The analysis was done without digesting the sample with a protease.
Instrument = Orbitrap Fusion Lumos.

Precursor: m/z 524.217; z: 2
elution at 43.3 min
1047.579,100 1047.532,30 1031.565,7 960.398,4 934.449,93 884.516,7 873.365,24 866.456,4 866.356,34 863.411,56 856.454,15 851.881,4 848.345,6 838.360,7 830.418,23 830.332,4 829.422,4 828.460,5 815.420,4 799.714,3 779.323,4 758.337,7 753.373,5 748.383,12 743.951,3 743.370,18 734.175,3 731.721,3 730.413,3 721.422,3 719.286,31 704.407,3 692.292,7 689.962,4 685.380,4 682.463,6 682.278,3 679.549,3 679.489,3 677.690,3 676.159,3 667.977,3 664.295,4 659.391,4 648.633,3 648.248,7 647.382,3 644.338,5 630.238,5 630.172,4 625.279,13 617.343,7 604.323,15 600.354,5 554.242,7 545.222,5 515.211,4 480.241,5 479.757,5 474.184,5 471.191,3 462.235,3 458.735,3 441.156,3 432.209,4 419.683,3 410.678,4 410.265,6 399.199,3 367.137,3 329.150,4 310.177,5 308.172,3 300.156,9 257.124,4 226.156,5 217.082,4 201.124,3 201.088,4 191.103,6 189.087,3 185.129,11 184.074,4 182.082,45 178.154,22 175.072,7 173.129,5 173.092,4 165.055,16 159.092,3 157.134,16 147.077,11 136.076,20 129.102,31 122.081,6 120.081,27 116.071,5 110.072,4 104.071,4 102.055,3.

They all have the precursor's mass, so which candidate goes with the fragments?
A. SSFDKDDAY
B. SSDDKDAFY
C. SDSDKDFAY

SSDDKDAFY, candidate B. b and y ions matched in the spectrum: 5 for A, 10 for B and 6 for C.

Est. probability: 0.99
Ions assigned: {"y_1": 182.082, "y_2": 329.150, "y_4": 515.211, "y_6": 758.337, "y_7": 873.365, "y_8": 960.398, "b_2": 175.072, "b_6": 648.248, "b_7": 719.286, "b_8": 866.356, "b_6-H2O": 630.238, "b_8-H2O": 848.345, "a_2": 147.077, "a_8": 838.360, "int(KDAF)": 462.235, "int(DDKD)": 474.184, "Imm-F": 120.081, "Imm-Y": 136.076}
Likely co-fragmented peptide: IADMGHLKY (2+), giving b_2 185.129, b_3 300.156, y_2 310.177, y_5 617.343, b_6 625.279, y_6 748.383, y_7 863.411, b_8 866.456, y_8 934.449